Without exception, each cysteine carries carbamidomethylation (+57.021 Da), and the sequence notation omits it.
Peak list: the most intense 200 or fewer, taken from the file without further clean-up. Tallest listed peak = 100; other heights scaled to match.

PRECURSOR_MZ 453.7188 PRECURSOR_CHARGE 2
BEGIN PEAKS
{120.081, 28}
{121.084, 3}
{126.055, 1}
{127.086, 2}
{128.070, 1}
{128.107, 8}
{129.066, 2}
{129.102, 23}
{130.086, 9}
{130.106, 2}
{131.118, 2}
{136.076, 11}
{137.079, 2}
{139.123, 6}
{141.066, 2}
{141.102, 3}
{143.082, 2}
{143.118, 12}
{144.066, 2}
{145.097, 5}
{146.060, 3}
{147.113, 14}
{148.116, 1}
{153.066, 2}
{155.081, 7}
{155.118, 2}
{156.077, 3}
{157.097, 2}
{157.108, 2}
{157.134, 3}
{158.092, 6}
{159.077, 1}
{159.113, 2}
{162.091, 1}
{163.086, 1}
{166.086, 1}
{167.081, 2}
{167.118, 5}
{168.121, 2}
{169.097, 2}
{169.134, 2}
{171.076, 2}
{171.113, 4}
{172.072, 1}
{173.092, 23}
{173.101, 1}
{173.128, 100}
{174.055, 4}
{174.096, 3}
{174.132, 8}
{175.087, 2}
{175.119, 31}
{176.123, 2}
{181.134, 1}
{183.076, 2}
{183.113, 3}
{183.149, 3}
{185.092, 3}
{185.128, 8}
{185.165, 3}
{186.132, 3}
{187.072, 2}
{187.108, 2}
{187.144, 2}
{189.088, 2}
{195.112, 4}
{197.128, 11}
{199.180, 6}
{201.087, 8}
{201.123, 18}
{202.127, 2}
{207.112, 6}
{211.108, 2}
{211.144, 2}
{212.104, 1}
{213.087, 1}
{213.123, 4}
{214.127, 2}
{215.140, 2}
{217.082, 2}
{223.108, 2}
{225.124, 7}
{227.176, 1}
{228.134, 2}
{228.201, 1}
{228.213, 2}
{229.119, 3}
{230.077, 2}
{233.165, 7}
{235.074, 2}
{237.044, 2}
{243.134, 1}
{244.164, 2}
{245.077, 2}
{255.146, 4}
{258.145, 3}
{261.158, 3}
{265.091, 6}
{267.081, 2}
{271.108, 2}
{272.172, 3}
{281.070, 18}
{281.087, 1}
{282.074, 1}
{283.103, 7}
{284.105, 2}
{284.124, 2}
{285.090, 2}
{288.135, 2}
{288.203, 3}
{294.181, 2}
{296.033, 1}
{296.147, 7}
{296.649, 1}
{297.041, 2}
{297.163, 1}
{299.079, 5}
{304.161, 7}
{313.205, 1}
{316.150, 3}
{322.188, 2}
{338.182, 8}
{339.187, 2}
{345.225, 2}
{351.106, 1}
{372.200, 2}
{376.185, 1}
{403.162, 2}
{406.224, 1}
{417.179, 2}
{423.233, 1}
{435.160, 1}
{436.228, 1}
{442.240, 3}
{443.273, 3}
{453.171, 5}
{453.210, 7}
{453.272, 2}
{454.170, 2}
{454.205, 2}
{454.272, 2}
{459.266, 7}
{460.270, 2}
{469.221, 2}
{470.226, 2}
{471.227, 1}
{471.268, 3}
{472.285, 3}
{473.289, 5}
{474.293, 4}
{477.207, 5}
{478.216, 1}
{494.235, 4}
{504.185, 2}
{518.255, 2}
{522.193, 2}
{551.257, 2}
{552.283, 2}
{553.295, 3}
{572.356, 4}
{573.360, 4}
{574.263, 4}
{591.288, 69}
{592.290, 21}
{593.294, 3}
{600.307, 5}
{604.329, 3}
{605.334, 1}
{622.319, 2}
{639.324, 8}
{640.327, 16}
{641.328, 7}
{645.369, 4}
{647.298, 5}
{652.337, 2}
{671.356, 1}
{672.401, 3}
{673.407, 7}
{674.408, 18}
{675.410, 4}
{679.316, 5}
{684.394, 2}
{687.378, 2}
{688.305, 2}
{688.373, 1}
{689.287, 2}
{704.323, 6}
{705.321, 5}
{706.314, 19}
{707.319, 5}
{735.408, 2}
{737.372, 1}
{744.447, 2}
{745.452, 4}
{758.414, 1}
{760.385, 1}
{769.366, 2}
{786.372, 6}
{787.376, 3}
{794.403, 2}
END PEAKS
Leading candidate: SIDPW[+3.9949]ER, 0.90
Error: -1.4 ppm
Backbone bonds with an ion: 5 of 6
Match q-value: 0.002
Protein's organism: Homo sapiens
Precursor neutral mass: 905.423 Da
What each peak is: 175.119 -> y(1) | 304.161 -> y(2) | 494.235 -> y(3) | 591.288 -> y(4) | 296.147 -> y(4)^2 | 706.314 -> y(5) | 201.123 -> b(2) | 316.150 -> b(3) | 157.108 -> y(1)-H2O | 158.092 -> y(1)-NH3 | 477.207 -> y(3)-NH3 | 574.263 -> y(4)-NH3 | 688.305 -> y(5)-H2O | 689.287 -> y(5)-NH3 | 183.113 -> b(2)-H2O | 173.128 -> a(2) | 403.162 -> DPW[+3.9949] internal | 417.179 -> PW[+3.9949]E internal | 174.132 -> a(2) 13C | 176.123 -> y(1) 13C | 202.127 -> b(2) 13C | 296.649 -> y(4)^2 13C | 592.290 -> y(4) 13C | 593.294 -> y(4) 13C2 | 707.319 -> y(5) 13C

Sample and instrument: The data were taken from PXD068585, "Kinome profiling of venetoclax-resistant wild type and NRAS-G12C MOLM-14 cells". The biological material was derived from Homo sapiens. Cell lysates (1 mg protein) enriched on multiplexed kinase inhibitor beads, eluted, reduced/alkylated, trypsin digested, C18 desalted; 120-min C18 nanoLC gradient, Orbitrap DDA (HCD, 20 dependent scans). Experimental condition: strain: MOLM-14; material: cells; genotype: NRAS G12C; extract: multiplexed kinase inhibitor bead enrichment. Proteolytic enzyme: trypsin. MS instrument: Q Exactive HF | fragmentation: HCD.